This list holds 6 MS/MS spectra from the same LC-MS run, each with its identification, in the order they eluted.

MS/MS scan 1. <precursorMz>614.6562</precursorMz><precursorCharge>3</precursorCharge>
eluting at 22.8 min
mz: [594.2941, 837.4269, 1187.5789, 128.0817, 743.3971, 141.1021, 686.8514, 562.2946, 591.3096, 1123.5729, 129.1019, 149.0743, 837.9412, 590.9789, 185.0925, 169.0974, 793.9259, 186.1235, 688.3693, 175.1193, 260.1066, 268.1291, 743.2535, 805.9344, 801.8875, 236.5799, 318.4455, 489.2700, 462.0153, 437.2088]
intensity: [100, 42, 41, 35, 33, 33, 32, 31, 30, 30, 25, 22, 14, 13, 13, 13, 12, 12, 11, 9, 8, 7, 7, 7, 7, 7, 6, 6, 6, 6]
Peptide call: APSTLGKPPM(ox)SAAQVSQR
Confidence: very likely, 90%
Observed mass: 1840.947 Da | Order taken from the database: G6-K7, P8-A12, A13-Q14, V15-Q17
Peaks accounted for:
* 141.1021 = a2
* 169.0974 = b2
* 175.1193 = y1
* 185.0925 = int PS
* 186.1235 = int GK
* 489.2700 = y4
* 562.2946 = y11-CH4SO^2+
* 590.9789 = y17^3+
* 594.2941 = y11^2+
* 686.8514 = y13^2+
* 688.3693 = y6
* 743.3971 = y14^2+
* 793.9259 = y15^2+
* 837.4269 = y16^2+
* 1187.5789 = y11

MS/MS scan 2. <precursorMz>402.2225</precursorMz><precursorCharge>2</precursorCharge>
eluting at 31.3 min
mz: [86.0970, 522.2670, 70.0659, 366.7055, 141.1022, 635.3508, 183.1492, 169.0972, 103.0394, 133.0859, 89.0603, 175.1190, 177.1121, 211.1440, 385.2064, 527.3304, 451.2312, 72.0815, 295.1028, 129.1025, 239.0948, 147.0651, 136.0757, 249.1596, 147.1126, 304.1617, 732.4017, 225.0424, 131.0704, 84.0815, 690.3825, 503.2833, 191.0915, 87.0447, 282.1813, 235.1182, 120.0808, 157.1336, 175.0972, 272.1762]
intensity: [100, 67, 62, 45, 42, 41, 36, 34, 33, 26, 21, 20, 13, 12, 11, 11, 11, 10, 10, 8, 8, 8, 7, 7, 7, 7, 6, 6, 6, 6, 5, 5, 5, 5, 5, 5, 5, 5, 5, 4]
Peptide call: APIAFER
Confidence: very likely, 90%
Other possibilities: APLAFER [long shot, 5%]
Observed mass: 802.430 Da | Order taken from the database: none
Peaks accounted for for the leading candidate:
* 70.0659 = immonium P
* 86.0970 = immonium L/I
* 120.0808 = immonium F
* 141.1022 = a2
* 169.0972 = b2
* 175.1190 = y1
* 183.1492 = int PI-CO
* 211.1440 = int PI
* 282.1813 = b3
* 304.1617 = y2
* 366.7055 = y6^2+
* 451.2312 = y3
* 522.2670 = y4
* 635.3508 = y5
* 732.4017 = y6

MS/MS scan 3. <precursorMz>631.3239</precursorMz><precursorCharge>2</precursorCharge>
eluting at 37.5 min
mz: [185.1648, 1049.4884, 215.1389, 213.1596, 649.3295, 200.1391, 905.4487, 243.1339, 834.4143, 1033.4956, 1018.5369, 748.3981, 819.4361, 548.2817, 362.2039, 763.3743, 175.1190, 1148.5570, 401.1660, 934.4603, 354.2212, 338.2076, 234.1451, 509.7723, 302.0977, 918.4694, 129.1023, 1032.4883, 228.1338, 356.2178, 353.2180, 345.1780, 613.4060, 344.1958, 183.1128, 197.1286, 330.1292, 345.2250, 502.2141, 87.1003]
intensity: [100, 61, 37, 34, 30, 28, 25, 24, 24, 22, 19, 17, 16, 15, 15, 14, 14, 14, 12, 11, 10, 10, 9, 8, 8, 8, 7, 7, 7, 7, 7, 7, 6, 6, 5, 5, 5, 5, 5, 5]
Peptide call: IVDDAVTWQSK
Confidence: near certain, 99%
Observed mass: 1260.633 Da | Order taken from the database: S10-K11
Peaks accounted for:
* 129.1023 = y1-H2O
* 185.1648 = a2
* 213.1596 = b2
* 234.1451 = y2
* 302.0977 = int DDA
* 330.1292 = int VDD
* 344.1958 = y3-H2O
* 345.1780 = y3-NH3
* 362.2039 = y3
* 401.1660 = int VDDA
* 548.2817 = y4
* 649.3295 = y5
* 748.3981 = y6
* 819.4361 = y7
* 934.4603 = y8
* 1049.4884 = y9
* 1148.5570 = y10

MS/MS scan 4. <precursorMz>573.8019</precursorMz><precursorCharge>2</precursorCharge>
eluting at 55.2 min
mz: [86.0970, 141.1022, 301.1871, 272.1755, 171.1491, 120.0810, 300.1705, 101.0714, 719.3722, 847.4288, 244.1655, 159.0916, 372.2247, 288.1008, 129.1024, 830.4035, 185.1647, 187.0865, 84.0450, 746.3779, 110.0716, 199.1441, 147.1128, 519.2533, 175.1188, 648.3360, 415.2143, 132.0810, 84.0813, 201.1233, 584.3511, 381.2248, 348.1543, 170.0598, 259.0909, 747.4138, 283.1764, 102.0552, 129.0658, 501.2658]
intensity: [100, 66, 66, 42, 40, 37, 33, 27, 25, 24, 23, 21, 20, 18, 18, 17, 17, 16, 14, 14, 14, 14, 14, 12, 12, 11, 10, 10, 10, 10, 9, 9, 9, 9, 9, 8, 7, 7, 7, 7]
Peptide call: LWQAFEAPGK
Confidence: near certain, 99%
Observed mass: 1145.589 Da | Order taken from the database: L1-W2, P8-G9
Peaks accounted for:
* 84.0450 = immonium E-H2O
* 84.0813 = immonium K-NH3
* 86.0970 = immonium L/I
* 101.0714 = immonium Q
* 102.0552 = immonium E
* 120.0810 = immonium F
* 129.1024 = y1-H2O
* 147.1128 = y1
* 159.0916 = immonium W
* 272.1755 = a2
* 283.1764 = y3-H2O
* 300.1705 = b2
* 301.1871 = y3
* 348.1543 = int AFE
* 372.2247 = y4
* 415.2143 = y8-H2O^2+
* 501.2658 = y5
* 648.3360 = y6
* 719.3722 = y7
* 830.4035 = y8-NH3
* 847.4288 = y8

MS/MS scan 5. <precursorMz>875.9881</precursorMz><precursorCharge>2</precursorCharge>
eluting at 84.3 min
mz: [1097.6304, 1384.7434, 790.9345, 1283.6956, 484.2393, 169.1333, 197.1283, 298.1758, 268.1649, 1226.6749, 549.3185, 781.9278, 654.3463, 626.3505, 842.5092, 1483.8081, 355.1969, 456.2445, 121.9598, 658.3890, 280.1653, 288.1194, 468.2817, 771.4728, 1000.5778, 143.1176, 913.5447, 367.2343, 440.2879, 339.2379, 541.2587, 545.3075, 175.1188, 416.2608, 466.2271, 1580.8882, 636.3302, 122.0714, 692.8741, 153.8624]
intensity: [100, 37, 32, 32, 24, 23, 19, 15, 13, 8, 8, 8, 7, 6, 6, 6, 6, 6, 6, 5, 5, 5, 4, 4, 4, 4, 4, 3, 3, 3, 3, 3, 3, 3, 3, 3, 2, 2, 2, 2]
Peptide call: GLPVTGEPSAALLEQLR
Confidence: near certain, 99%
Observed mass: 1749.962 Da | Order taken from the database: G1-L2, Q15-L16
Peaks accounted for:
* 143.1176 = a2
* 169.1333 = int PV-CO
* 175.1188 = y1
* 197.1283 = int PV
* 268.1649 = b3
* 280.1653 = int PVT-H2O
* 288.1194 = int TGE
* 298.1758 = int PVT
* 339.2379 = a4
* 355.1969 = int PVTG
* 367.2343 = b4
* 416.2608 = y3
* 440.2879 = a5
* 468.2817 = b5
* 484.2393 = int PVTGE
* 545.3075 = y4
* 549.3185 = y10^2+
* 626.3505 = a7
* 636.3302 = b7-H2O
* 654.3463 = b7
* 658.3890 = y5
* 692.8741 = y13^2+
* 771.4728 = y6
* 781.9278 = y15-H2O^2+
* 790.9345 = y15^2+
* 842.5092 = y7
* 913.5447 = y8
* 1000.5778 = y9
* 1097.6304 = y10
* 1226.6749 = y11
* 1283.6956 = y12
* 1384.7434 = y13
* 1483.8081 = y14

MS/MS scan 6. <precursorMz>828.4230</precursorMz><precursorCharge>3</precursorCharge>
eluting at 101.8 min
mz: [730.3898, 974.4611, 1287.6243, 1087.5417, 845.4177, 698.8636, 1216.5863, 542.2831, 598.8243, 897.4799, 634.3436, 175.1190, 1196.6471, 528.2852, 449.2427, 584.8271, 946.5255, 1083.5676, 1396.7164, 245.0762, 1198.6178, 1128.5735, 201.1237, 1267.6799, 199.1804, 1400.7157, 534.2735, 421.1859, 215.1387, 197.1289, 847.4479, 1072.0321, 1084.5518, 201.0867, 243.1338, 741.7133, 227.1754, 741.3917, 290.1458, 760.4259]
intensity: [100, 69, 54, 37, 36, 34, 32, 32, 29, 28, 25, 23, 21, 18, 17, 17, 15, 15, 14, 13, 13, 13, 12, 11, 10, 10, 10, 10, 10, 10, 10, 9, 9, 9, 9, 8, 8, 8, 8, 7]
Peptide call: RKPATVEDWLAEIEDPVLMDR
Confidence: near certain, 99%
Observed mass: 2482.247 Da | Order taken from the database: R1-D8, P16-V17
Peaks accounted for:
* 175.1190 = y1
* 197.1289 = int PV
* 201.0867 = int AE
* 201.1237 = int TV
* 215.1387 = int EI-CO
* 243.1338 = int EI
* 245.0762 = int ED
* 290.1458 = y2
* 421.1859 = y3
* 449.2427 = b8^2+
* 534.2735 = y4
* 542.2831 = b9^2+
* 598.8243 = b10^2+
* 634.3436 = b11^2+
* 698.8636 = b12^2+
* 730.3898 = y6
* 845.4177 = y7
* 897.4799 = b8
* 974.4611 = y8
* 1083.5676 = b9
* 1087.5417 = y9
* 1196.6471 = b10
* 1216.5863 = y10
* 1267.6799 = b11
* 1287.6243 = y11
* 1396.7164 = b12
* 1400.7157 = y12

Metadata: The sample was obtained from Paracoccus denitrificans SD1. Recorded for this sample: material: cells. The proteins had been digested by trypsin. The instrument in this experiment was Orbitrap Exploris 480; ions were fragmented by HCD.